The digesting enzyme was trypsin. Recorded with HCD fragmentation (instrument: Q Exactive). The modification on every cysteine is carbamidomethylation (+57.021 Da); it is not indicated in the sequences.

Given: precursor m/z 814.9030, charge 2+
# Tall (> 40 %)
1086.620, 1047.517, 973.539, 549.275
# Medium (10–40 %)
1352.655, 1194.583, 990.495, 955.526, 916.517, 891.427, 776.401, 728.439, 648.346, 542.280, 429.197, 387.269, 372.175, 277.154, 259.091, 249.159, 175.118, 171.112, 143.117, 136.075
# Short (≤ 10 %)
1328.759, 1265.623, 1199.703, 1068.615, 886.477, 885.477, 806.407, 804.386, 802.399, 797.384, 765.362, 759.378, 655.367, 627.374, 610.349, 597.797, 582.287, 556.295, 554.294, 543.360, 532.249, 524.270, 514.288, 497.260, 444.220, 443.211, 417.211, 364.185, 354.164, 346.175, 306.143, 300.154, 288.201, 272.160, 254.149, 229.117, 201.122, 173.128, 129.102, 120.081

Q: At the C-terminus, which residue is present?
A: Arginine, R.

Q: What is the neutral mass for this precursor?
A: The neutral mass is 1627.791 Da, from (m/z − 1.00728) × 2.

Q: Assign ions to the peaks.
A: 175.118 (y1); 549.275 (y4); 648.346 (y5); 776.401 (y6); 891.427 (y7); 990.495 (y8); 1047.517 (y9); 1194.583 (y10); 597.797 (y10 2+); 1265.623 (y11); 1352.655 (y12); 277.154 (b2); 364.185 (b3); 582.287 (b5); 532.249 (y4-NH3); 759.378 (y6-NH3); 346.175 (b3-H2O); 417.211 (b4-H2O); 249.159 (a2); 554.294 (a5); 173.128 (internal LS-CO); 201.122 (internal LS); 254.149 (internal LSA-H2O); 272.160 (internal LSA); 306.143 (internal SAF); 120.081 (imm(F)); 136.075 (imm(Y))

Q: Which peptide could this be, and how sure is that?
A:
* YLSAFGVDQVPYNR (confidence 99%)

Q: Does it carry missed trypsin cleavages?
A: The peptide contains none.

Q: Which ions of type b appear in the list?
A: b2, b3 and b5.